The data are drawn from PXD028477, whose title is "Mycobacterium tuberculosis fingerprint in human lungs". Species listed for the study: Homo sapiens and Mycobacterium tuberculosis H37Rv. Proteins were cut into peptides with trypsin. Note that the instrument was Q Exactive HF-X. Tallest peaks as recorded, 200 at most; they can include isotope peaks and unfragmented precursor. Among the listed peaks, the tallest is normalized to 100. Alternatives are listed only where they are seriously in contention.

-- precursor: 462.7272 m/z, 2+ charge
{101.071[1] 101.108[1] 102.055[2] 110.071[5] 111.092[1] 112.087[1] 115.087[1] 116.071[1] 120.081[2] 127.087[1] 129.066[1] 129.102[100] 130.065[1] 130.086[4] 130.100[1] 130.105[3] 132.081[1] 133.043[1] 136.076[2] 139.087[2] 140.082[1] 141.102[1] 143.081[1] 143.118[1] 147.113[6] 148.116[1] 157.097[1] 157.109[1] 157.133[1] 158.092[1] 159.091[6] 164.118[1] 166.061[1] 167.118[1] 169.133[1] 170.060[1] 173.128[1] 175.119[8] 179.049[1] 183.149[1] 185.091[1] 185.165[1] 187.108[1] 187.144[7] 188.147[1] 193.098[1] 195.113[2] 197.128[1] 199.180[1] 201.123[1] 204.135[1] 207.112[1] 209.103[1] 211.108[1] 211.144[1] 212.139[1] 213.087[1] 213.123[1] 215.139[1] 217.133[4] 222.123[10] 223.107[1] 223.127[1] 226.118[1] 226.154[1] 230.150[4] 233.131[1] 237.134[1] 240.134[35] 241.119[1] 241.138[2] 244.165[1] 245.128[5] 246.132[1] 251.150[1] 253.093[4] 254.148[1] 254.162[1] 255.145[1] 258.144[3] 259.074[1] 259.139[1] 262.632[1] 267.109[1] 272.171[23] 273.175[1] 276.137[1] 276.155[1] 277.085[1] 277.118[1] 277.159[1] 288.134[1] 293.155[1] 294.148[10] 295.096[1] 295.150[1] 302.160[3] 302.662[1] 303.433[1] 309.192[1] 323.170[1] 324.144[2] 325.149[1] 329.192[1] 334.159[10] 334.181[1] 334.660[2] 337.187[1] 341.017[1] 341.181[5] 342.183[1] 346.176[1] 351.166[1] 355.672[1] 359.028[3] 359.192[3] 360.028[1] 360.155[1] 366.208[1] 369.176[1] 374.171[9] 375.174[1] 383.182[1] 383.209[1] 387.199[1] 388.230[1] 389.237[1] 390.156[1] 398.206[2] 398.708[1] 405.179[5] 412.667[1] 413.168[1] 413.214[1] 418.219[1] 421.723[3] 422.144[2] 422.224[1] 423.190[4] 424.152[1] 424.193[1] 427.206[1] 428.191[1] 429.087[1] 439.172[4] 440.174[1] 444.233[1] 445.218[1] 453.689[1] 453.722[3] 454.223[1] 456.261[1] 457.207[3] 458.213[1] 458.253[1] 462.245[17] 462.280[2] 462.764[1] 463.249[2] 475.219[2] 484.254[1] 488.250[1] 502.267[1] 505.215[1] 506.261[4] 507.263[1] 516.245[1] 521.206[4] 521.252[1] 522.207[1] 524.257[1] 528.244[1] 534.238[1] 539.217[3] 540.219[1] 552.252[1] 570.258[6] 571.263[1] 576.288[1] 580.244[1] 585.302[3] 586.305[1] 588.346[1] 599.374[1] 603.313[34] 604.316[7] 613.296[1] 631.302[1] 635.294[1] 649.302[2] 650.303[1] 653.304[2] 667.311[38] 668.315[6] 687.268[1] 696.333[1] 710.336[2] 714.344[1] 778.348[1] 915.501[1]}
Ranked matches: {"EKPFEM(ox)K": "secure, 99%"}
Molecular formula: C41H65N9O13S
Monoisotopic mass: 923.4423 Da
Precursor mass error: -2.6 ppm
Source protein: Alpha-1-antiproteinase (SERPINA1, P34955)
Protein positions: 217-223
Specificity: one end was not made by the enzyme
Fragment ions:
- y(1)-H2O, 129.102
- y(5), 667.311
- b(2)-H2O, 240.134
- a(5), 603.313
- y(2), 294.148
- y(5)^2, 334.159
- PFE internal, 374.171
- a(5) iso1, 604.316
- y(5) iso1, 668.315
- y(1), 147.113
- y(4), 570.258
- y(3)-H2O, 405.179
- PFEM(ox) internal, 521.206
- a(2), 230.150
- y(1)-NH3, 130.086
- y(4)-CH4SO, 506.261
- y(3), 423.190
- b(2), 258.144
- y(5)-CH4SO^2, 302.160
- parent-H2O^2, 453.722
- y(3)-CH4SO, 359.192
- y(6)^2, 398.206
- imm(F), 120.081
- y(5)-H2O, 649.302
- y(5)^2 iso1, 334.660
- a(1), 102.055
- b(2)-H2O iso1, 241.138
- y(2)-H2O, 276.137
- b(2)-NH3, 241.119
- b(3)-H2O, 337.187
- PFE internal iso1, 375.174
- y(2)-NH3, 277.118
- y(4) iso1, 571.263
- b(5)-H2O, 613.296
- imm(K), 101.108
- PFEM(ox) internal iso1, 522.207
- y(4)-H2O, 552.252
- y(2) iso1, 295.150
- b(4)-H2O, 484.254
- parent-H2O^2 iso1, 454.223
- y(6)^2 iso1, 398.708
- y(6)-CH4SO^2, 366.208
- y(3) iso1, 424.193
- FEM(ox) internal, 424.152
- y(4)-CH4SO iso1, 507.263
- b(5), 631.302
- y(5)-H2O iso1, 650.303
- b(6)-CH4SO, 714.344
- b(4), 502.267
- y(1) iso1, 148.116
- y(5)-CH4SO^2 iso1, 302.662
- b(6), 778.348